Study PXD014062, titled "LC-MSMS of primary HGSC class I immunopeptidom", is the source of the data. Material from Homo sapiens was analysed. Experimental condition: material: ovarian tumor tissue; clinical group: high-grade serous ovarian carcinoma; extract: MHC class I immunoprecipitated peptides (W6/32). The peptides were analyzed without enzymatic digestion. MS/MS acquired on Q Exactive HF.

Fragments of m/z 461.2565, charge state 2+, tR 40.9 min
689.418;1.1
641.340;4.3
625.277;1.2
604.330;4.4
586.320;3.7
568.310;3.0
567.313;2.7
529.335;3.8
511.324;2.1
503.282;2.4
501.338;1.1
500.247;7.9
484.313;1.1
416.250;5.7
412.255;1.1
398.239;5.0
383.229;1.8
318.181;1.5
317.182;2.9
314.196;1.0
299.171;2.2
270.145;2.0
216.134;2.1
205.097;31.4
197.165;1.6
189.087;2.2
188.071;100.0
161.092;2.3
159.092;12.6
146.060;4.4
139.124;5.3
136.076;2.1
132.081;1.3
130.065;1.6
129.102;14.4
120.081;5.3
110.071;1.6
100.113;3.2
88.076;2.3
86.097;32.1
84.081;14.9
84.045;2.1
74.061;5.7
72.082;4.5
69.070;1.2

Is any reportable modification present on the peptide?
No, there is none to report.

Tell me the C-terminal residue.
The residue is tryptophan (W).

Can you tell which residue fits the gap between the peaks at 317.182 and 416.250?
Spacing 99.068 -> valine (V), residue mass 99.068.

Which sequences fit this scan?
TSKVSTIW, probability 0.99

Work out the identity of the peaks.
Imm-V (72.082) | a1 (74.061) | Imm-K-NH3 (84.081) | Imm-L/I (86.097) | Imm-W (159.092) | a2 (161.092) | b2 (189.087) | y1 (205.097) | b3-H2O (299.171) | b3 (317.182) | y2 (318.181) | b4-H2O (398.239) | b4 (416.250) | b5 (503.282) | b6-H2O (586.320) | b6 (604.330)